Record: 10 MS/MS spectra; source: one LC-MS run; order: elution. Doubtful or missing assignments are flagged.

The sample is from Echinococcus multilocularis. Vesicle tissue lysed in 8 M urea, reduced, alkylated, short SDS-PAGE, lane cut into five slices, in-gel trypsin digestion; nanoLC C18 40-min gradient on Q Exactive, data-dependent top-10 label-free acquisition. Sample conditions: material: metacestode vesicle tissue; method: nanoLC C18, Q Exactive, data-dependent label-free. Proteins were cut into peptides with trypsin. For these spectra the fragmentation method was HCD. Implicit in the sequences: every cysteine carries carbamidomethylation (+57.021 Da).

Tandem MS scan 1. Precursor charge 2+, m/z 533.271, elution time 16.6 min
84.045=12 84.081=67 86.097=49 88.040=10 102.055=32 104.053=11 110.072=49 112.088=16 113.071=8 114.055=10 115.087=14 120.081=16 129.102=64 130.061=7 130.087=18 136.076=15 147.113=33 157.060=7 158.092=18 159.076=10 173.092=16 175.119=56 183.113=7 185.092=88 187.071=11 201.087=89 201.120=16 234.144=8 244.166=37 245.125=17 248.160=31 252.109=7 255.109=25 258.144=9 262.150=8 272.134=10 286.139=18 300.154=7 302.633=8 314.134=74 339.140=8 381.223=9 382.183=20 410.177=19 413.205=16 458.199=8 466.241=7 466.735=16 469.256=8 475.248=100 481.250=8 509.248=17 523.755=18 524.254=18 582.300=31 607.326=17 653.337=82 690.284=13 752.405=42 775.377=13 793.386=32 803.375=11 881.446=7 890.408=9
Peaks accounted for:
mz,ion
147.113,y1 +K
244.166,y2 +P
381.223,y3 +H
582.300,y5 +SN
653.337,y6 +A
752.405,y7 +V
881.446,y8 +E
114.055,b1 +[Acetyl]-A
185.092,b2 +A
314.134,b3 +E
413.205,b4 +V
129.102,y1-H2O
130.087,y1-NH3
286.139,a3
258.144,int(VAS)
300.154,int(AEV)
339.140,int(SNH)
410.177,int(ASNH)
84.045,imm(E-H2O)
84.081,imm(K-NH3)
102.055,imm(E)
110.072,imm(H)
Peptide call: [Acetyl]-AAEVASNHPK (99%)
Calculated monoisotopic mass: 1064.5251 Da; Matched intensity: 48%; Protein: 26S proteasome non-ATPase regulatory subunit 2 (EmuJ_000223600, A0A087W1P8)

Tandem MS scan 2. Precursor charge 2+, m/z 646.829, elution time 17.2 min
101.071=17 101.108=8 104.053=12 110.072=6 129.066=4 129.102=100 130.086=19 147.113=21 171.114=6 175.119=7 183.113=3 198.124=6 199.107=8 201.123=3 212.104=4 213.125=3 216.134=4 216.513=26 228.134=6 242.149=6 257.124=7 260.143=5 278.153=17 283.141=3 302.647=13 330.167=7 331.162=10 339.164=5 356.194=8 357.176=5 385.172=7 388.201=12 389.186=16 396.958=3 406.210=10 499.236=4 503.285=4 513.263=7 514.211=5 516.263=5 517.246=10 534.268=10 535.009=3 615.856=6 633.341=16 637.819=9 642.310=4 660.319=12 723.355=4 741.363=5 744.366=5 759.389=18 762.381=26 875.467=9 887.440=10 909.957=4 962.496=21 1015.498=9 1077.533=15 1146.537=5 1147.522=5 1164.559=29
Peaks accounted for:
mz,ion
147.113,y1 +K
278.153,y2 +M
406.210,y3 +Q
534.268,y4 +Q
633.341,y5 +V
762.381,y6 +E
875.467,y7 +I
962.496,y8 +S
1077.533,y9 +D
1164.559,y10 +S
216.134,b2 +KS
331.162,b3 +D
660.319,b6 +SIE
759.389,b7 +V
887.440,b8 +Q
1015.498,b9 +Q
1146.537,b10 +M
129.102,y1-H2O
130.086,y1-NH3
260.143,y2-H2O
388.201,y3-H2O
389.186,y3-NH3
516.263,y4-H2O
517.246,y4-NH3
744.366,y6-H2O
1147.522,y10-NH3
198.124,b2-H2O
199.107,b2-NH3
513.263,b5-H2O
642.310,b6-H2O
101.108,a1
637.819,precursor-H2O²⁺
183.113,int(SI-H2O)
201.123,int(SI)
228.134,int(VQ)
257.124,int(QQ)
330.167,int(SIE)
339.164,int(EVQ-H2O)
356.194,int(VQQ)
357.176,int(EVQ)
101.071,imm(Q)
104.053,imm(M)
Peptide call: KSDSIEVQQMK (99%)
Calculated monoisotopic mass: 1291.6442 Da; Matched intensity: 81%

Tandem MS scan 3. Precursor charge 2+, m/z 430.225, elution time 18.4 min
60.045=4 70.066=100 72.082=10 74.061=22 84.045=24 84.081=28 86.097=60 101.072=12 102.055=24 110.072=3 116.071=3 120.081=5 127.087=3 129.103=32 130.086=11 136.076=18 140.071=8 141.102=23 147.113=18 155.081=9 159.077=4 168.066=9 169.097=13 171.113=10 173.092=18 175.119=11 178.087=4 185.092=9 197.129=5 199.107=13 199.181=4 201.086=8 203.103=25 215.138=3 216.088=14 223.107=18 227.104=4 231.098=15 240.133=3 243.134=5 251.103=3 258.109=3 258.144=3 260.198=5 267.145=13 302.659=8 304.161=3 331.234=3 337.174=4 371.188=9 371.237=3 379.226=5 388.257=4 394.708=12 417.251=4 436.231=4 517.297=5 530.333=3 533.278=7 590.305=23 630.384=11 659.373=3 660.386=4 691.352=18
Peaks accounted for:
mz,ion
175.119,y1 +R
436.231,y3 +FN
533.278,y4 +P
267.145,y4²⁺
590.305,y5 +G
691.352,y6 +T
394.708,y7²⁺ +P
169.097,b2 +AP
337.174,y6-H2O²⁺
141.102,a2
70.066,imm(P)
74.061,imm(T)
120.081,imm(F)
Peptide call: APTGPFNR (99%)
Calculated monoisotopic mass: 858.4348 Da; Matched intensity: 33%

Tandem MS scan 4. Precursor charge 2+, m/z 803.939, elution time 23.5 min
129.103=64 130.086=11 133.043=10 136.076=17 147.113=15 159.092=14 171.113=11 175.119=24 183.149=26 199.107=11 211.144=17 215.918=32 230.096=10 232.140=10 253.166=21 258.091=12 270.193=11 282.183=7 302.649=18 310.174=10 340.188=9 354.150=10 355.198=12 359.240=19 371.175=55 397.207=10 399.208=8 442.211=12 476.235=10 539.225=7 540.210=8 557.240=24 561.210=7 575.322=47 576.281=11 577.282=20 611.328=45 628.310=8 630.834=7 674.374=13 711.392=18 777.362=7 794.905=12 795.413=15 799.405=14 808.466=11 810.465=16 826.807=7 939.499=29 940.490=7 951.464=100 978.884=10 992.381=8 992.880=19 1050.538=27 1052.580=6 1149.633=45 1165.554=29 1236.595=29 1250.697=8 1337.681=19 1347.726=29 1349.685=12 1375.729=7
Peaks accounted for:
mz,ion
175.119,y1 +R
399.208,y3 +SH
711.392,y6 +NVV
810.465,y7 +V
939.499,y8 +E
1052.580,y9 +I
1149.633,y10 +P
575.322,y10²⁺
1250.697,y11 +T
1347.726,y12 +P
674.374,y12²⁺
795.413,precursor-NH3²⁺
340.188,int(PIE)
Peptide call: MKPTPIEVNVVSHR (99%)
Calculated monoisotopic mass: 1605.8661 Da; Matched intensity: 23%; Protein: Actin protein 3B (EmuJ_000292600, A0A068XZE9)
Probable co-eluting peptide: CPIADVPQDHDALR (2+), giving b2 258.091, y3 359.240, b3 371.175, b4 442.211, b5 557.240, y5 611.328, y8 951.464, y9 1050.538, y10 1165.554, y11 1236.595, y12 1349.685

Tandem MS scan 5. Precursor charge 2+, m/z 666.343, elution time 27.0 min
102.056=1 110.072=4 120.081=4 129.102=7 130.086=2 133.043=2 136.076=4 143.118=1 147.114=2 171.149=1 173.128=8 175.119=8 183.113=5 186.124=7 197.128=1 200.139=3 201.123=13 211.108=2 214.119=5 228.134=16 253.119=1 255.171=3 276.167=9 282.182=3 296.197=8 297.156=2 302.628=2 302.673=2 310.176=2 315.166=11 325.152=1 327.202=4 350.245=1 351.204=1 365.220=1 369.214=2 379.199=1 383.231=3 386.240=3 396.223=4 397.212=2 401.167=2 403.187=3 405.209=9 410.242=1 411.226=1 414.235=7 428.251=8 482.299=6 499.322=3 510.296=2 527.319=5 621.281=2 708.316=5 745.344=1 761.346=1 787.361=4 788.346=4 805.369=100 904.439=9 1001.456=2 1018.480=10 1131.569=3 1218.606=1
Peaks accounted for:
mz,ion
175.119,y1 +R
276.167,y2 +T
405.209,y3 +E
621.281,y5 +TD
708.316,y6 +S
805.369,y7 +P
403.187,y7²⁺
904.439,y8 +V
1018.480,y9 +N
1131.569,y10 +L
1218.606,y11 +S
201.123,b2 +LS
428.251,b4 +LN
527.319,b5 +V
787.361,y7-H2O
788.346,y7-NH3
1001.456,y9-NH3
183.113,b2-H2O
296.197,b3-H2O
410.242,b4-H2O
411.226,b4-NH3
510.296,b5-NH3
173.128,a2
499.322,a5
186.124,int(NV-CO)
197.128,int(VP)
200.139,int(LN-CO)
214.119,int(NV)
228.134,int(LN)
297.156,int(SLN-H2O)
315.166,int(SLN)
327.202,int(LNV)
401.167,int(PSTD)
414.235,int(SLNV)
102.056,imm(E)
Peptide call: LSLNVPSTDETR (99%)
Calculated monoisotopic mass: 1330.6729 Da; Matched intensity: 80%; Protein: Ezrin (EmuJ_000517000, A0A068Y6H9)

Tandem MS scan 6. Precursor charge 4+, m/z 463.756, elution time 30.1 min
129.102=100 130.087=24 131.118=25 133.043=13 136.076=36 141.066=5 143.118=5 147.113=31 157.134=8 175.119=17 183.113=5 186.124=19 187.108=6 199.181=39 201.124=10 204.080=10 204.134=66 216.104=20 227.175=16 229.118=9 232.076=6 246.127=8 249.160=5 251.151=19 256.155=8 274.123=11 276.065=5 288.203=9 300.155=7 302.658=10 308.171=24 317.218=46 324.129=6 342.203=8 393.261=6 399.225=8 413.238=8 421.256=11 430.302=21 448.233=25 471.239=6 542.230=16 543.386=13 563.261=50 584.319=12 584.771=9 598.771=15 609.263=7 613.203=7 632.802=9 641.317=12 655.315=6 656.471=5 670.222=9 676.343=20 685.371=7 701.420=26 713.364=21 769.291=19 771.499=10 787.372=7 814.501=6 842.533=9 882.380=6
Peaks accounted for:
mz,ion
147.113,y1 +K
204.134,y2 +G
317.218,y3 +L
430.302,y4 +I
543.386,y5 +L
656.471,y6 +I
771.499,y7 +D
842.533,y8 +A
274.123,b2 +LC
882.380,b8
598.771,b11²⁺ +KAD
655.315,b12²⁺ +I
129.102,y1-H2O
130.087,y1-NH3
186.124,y2-H2O
187.108,y2-NH3
246.127,a2
300.155,int(ADI)
324.129,int(ADH)
342.203,int(DIL)
413.238,int(ADIL)
133.043,imm(C(cam))
Peptide call: LCADHEGVKADILILGK (99%)
Calculated monoisotopic mass: 1850.9924 Da; Matched intensity: 43%; Protein: Ornithine aminotransferase (EmuJ_001032200, U6I0U1)

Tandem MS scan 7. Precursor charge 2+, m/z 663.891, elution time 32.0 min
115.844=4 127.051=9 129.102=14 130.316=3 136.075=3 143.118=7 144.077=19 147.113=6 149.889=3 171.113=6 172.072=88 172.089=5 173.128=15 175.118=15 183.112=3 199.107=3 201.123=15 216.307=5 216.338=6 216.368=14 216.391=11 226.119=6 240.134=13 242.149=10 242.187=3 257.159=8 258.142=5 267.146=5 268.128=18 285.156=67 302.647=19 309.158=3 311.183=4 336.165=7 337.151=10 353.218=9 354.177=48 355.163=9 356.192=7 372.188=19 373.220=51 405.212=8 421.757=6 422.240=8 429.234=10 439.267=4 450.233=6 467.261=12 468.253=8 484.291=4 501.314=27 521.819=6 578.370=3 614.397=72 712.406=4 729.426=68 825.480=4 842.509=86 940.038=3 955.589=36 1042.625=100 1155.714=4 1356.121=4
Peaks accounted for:
mz,ion
175.118,y1 +R
373.220,y3 +PT
501.314,y4 +K
614.397,y5 +I
729.426,y6 +D
842.509,y7 +L
421.757,y7²⁺
955.589,y8 +I
1042.625,y9 +S
521.819,y9²⁺
1155.714,y10 +L
172.072,b2 +NG
285.156,b3 +L
372.188,b4 +S
356.192,y3-NH3
484.291,y4-NH3
712.406,y6-NH3
825.480,y7-NH3
267.146,b3-H2O
268.128,b3-NH3
354.177,b4-H2O
355.163,b4-NH3
467.261,b5-H2O
144.077,a2
257.159,a3
143.118,int(GL-CO)
171.113,int(GL)
173.128,int(LS-CO)
183.112,int(LS-H2O)
199.107,int(PT)
201.123,int(LS)
240.134,int(GLS-H2O)
242.187,int(IK)
258.142,int(GLS)
429.234,int(SILD)
Peptide call: NGLSILDIKPTR (99%)
Calculated monoisotopic mass: 1325.7667 Da; Matched intensity: 81%

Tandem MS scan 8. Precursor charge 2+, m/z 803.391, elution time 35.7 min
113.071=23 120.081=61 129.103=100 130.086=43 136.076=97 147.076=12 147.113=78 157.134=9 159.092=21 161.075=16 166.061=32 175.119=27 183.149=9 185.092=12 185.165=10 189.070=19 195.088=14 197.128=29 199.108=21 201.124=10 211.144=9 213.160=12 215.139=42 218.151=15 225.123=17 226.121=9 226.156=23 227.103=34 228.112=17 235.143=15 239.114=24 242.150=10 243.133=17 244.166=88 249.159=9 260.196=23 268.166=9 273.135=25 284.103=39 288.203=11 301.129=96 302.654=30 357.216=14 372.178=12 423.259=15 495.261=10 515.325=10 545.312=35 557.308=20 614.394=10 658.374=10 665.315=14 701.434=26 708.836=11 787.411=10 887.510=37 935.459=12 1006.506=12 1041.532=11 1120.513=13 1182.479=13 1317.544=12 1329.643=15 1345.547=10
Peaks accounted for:
mz,ion
175.119,y1 +R
935.459,y8
1006.506,y9 +A
242.150,b2 +QL
225.123,b2-NH3
120.081,imm(F)
159.092,imm(W)
Peptide call: QLWGDAGVQEAFER (55%)

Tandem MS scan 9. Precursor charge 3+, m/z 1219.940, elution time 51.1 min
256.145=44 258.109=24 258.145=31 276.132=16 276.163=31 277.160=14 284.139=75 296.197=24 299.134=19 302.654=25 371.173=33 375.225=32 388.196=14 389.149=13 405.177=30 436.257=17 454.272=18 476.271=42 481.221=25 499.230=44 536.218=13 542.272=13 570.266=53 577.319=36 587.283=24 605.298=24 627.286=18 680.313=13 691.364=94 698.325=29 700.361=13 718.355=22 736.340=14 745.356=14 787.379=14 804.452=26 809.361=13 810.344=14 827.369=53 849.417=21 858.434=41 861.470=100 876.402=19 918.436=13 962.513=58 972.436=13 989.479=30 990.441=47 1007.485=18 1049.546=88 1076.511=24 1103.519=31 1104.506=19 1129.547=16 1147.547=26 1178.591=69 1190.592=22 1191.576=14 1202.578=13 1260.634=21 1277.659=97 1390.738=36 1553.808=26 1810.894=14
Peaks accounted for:
mz,ion
375.225,y3 +VEK
476.271,y4 +T
577.319,y5 +T
691.364,y6 +N
804.452,y7 +I
861.470,y8 +G
962.513,y9 +T
1049.546,y10 +S
1178.591,y11 +E
1277.659,y12 +V
1390.738,y13 +I
1553.808,y14 +Y
1810.894,y17 +GAE
1190.592,y22²⁺
849.417,b7
1007.485,b9 +SA
258.145,y2-H2O
296.197,b3-H2O
700.361,b6-H2O
918.436,b8-H2O
989.479,b9-H2O
1076.511,b10-H2O
1147.547,b11-H2O
1260.634,b12-H2O
256.145,int(PW-CO)
258.109,int(QE)
276.132,int(FQ)
284.139,int(PW)
371.173,int(PWS)
389.149,int(QEM)
405.177,int(FQE)
499.230,int(PWSQ)
536.218,int(FQEM)
570.266,int(PWSQA)
627.286,int(PWSQAG)
Peptide call: ITVFQEMSASAIPWSQAGAEYIVESTGINTTVEK (90%)
Calculated monoisotopic mass: 3656.7920 Da; Matched intensity: 68%; Protein: Glyceraldehyde-3-phosphate dehydrogenase (EmuJ_000254600, A0A087W2E9)

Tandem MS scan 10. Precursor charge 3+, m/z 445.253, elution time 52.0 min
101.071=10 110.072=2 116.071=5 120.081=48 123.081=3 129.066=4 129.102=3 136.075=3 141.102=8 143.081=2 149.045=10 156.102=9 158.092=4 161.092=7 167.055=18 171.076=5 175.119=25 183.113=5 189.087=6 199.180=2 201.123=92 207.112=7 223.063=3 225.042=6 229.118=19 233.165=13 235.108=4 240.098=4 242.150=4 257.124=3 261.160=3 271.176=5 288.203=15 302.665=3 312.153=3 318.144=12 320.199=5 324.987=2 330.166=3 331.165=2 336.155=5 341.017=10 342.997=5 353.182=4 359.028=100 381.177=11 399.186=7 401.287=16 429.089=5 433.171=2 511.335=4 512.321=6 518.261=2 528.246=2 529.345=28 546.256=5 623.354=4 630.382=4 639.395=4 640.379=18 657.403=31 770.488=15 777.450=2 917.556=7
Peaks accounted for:
mz,ion
175.119,y1 +R
288.203,y2 +L
401.287,y3 +L
529.345,y4 +Q
657.403,y5 +Q
770.488,y6 +I
917.556,y7 +F
229.118,b2 +DI
330.166,b3 +T
158.092,y1-NH3
271.176,y2-NH3
511.335,y4-H2O
512.321,y4-NH3
640.379,y5-NH3
312.153,b3-H2O
399.186,b4-H2O
546.256,b5-H2O
201.123,a2
161.092,int(TS-CO)
171.076,int(TS-H2O)
189.087,int(TS)
207.112,int(SF-CO)
233.165,int(FI-CO)
235.108,int(SF)
242.150,int(IQ)
257.124,int(QQ)
261.160,int(FI)
318.144,int(TSF-H2O)
336.155,int(TSF)
101.071,imm(Q)
120.081,imm(F)
Peptide call: DITSFIQQLLR (99%)
Calculated monoisotopic mass: 1332.7402 Da; Matched intensity: 63%; Protein: Actin protein 3B (EmuJ_000292600, A0A068XZE9)